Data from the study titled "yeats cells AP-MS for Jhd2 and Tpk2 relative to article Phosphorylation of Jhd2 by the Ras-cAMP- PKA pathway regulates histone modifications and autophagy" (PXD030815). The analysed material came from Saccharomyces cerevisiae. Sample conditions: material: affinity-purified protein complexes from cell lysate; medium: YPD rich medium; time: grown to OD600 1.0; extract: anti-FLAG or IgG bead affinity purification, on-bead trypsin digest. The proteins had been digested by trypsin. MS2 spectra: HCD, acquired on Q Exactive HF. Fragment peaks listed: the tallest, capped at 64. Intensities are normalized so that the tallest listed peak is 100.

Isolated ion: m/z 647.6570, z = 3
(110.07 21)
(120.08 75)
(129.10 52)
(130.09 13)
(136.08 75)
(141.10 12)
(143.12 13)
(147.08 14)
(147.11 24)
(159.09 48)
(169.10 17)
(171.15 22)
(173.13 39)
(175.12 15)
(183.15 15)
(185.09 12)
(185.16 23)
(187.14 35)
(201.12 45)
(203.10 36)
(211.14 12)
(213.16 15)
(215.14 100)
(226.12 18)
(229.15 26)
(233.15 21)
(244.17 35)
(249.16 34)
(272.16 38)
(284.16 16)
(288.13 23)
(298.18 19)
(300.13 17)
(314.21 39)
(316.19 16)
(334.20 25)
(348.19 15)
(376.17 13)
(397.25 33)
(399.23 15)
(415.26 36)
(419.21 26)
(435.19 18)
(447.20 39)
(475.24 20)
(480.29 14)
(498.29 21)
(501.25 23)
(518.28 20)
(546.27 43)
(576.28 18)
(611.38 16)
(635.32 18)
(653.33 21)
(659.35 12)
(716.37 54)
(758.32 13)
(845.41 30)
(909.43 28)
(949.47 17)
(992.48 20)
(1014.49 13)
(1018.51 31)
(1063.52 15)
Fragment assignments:
  110.07 immonium H
  120.08 immonium F
  175.12 y1
  475.24 b9 2+
  546.27 y5
  635.32 b6-H2O
  653.33 b6
  659.35 y6
  716.37 y7
  845.41 y8
  949.47 b9
  992.48 y9
  1063.52 y10
Call: VHEVTSPQAFEGLENAGR, strong
Mods: none | Precursor mass error: +5.3 ppm | Intensity explained: 21% | Backbone bonds with an ion: 8 of 17 | Species: Saccharomyces cerevisiae | Residues the ladder does not order: V1-S6, P7-Q8, E14-G17